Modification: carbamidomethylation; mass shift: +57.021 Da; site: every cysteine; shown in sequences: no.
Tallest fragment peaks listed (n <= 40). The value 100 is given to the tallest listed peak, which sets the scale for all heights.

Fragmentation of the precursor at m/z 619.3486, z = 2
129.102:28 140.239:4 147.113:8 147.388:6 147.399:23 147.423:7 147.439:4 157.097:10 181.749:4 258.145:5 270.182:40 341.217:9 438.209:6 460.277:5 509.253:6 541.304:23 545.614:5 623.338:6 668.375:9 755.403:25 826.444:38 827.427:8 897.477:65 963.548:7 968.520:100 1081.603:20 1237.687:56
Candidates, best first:
1. GVLAAASHAAIEK	0.99
Mods: none | Molecular formula: C54H92N16O17 | Monoisotopic mass: 1236.6826 Da | Bonds covered: 8 of 12 | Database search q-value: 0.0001 | Residues whose order the peaks leave open: G1-V2, H8-A9, A10-E12
Matched peaks:
- 129.102: a2
- 147.113: y1
- 157.097: b2
- 258.145: y2-H2O
- 270.182: b3
- 341.217: b4
- 460.277: y4
- 541.304: y11^2
- 668.375: y6
- 755.403: y7
- 826.444: y8
- 897.477: y9
- 968.520: y10
- 1081.603: y11
- 1237.687: prec

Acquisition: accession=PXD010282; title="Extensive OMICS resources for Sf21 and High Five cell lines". Species listed for the study: Spodoptera frugiperda and Trichoplusia ni. Sample details: strain: High Five; material: cells; extract: tryptic peptides, high pH reversed-phase prefractionated; method: MaxQuant Andromeda peak list, HCD FTMS. The enzyme used for digestion was trypsin. The peak lists were processed by MaxQuant, which moves fragments of known charge to their 1+ m/z.